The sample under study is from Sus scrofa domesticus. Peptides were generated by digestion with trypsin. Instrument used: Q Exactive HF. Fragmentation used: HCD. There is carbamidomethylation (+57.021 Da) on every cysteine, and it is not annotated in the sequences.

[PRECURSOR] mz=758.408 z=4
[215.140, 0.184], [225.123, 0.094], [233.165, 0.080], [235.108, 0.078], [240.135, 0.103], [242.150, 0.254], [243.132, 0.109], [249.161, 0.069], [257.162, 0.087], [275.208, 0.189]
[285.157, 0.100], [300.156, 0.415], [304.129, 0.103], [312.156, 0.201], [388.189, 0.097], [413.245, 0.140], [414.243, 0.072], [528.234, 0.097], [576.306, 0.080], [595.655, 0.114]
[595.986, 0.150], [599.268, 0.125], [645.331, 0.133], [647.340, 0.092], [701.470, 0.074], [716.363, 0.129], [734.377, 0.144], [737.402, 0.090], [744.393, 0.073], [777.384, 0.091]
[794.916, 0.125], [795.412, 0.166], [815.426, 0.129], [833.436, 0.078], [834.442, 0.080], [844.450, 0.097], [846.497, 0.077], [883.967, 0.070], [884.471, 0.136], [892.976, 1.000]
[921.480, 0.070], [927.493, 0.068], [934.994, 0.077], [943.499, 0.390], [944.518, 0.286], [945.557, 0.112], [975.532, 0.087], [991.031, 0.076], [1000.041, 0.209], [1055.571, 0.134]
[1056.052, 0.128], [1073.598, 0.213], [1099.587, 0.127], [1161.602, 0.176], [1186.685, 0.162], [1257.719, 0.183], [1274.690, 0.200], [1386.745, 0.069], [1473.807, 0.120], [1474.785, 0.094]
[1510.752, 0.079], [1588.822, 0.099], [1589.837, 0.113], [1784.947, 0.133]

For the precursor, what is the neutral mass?
The calculation (m/z − 1.00728) × 4 returns 3029.603 Da.

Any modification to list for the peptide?
No, none.

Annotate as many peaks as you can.
215.14 int. LT
235.11 int. YA
242.15 int. QL
275.21 y2
300.16 b3
312.16 int. PVD
413.25 b4
528.23 int. PVDSE
576.31 b5
595.66 y16+++
595.99 y16+++ isotope
599.27 int. PVDSEA
647.34 b6
701.47 y6
716.36 b7-H2O
734.38 b7
737.40 y13++
794.92 y14++
795.41 y14++ isotope
815.43 b8-H2O
833.44 b8
834.44 b8 isotope
844.45 y15++
883.97 y16-H2O++
884.47 y16-NH3++
892.98 y16++
934.99 y17-NH3++
943.50 y17++
991.03 y18-H2O++
1000.04 y18++
1073.60 y9
1099.59 y20++
1186.69 y10
1257.72 y11
1386.75 y12
1473.81 y13
1588.82 y14
1589.84 y14 isotope
1784.95 y16

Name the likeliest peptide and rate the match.
AVEIYASVAQLTPVDSEALENEANKIKK 0.99

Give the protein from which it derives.
Laminin subunit gamma-1 (A0A8D1DTR8), residues 1263 to 1290 (shared; other genes: 3).

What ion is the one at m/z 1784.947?
The peak at m/z 1784.947 is y16: the last 16 residues (PVDSEALENEANKIKK), charge 1+.